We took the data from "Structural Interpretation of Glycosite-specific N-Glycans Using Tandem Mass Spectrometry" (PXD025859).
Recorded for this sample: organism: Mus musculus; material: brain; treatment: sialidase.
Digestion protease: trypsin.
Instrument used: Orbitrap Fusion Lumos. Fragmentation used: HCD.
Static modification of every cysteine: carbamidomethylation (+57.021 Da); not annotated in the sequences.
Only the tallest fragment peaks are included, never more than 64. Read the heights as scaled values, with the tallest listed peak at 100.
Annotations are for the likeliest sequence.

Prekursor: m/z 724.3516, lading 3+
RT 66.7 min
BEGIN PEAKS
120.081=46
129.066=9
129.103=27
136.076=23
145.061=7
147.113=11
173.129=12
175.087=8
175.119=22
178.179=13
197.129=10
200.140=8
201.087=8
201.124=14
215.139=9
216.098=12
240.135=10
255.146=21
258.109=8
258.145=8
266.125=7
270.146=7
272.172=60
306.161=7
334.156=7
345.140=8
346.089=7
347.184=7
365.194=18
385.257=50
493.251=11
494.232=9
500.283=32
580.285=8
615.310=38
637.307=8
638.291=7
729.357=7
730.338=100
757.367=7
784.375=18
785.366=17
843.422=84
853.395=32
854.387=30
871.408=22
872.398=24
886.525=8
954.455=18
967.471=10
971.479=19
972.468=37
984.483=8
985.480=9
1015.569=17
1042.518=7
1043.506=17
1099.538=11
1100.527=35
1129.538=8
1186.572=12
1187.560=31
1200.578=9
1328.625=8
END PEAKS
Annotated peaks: nothing assigned
Peptide: no reliable match
Observed mass: 2170.033 Da